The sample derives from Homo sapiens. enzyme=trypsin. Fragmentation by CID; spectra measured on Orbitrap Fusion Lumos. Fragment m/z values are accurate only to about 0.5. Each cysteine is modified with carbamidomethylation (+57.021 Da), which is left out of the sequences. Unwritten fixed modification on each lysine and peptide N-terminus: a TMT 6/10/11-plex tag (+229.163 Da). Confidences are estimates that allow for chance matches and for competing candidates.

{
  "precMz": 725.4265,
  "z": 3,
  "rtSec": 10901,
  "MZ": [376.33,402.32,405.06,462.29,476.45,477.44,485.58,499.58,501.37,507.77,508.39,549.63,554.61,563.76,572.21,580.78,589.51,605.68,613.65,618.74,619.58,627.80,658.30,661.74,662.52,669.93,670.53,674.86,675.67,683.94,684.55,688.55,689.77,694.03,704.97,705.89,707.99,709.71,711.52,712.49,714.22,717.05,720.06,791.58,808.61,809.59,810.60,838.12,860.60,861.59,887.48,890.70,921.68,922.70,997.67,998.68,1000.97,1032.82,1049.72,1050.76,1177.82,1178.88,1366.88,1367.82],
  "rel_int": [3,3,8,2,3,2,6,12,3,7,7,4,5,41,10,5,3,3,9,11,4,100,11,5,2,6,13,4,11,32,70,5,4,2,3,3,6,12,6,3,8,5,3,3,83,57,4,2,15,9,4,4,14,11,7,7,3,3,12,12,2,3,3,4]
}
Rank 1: FVLVGDHQQLPPLVLNR
Estimated probability: 99%
PTMs: only the fixed ones | Calculated monoisotopic mass: 2173.2574 Da | Matched intensity: 55% | Bond coverage: 10 of 16 | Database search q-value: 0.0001 | Source protein: DNA replication ATP-dependent helicase/nuclease DNA2 (DNA2, P51530) | Position in protein: 782-798
What each peak is: {"402.32": "y3", "405.06": "y7++", "476.45": "b2", "499.58": "b7++", "501.37": "y4", "563.76": "b8++", "618.74": "b9-H2O++ or b9-NH3++", "627.80": "b9++", "658.30": "y11++", "670.53": "b4-H2O", "683.94": "b10++", "688.55": "b4", "711.52": "y6", "712.49": "y6 13C", "791.58": "y7-NH3", "808.61": "y7", "860.60": "b6", "861.59": "b6 13C", "921.68": "y8", "997.67": "b7", "1049.72": "y9", "1177.82": "y10", "1366.88": "b10"}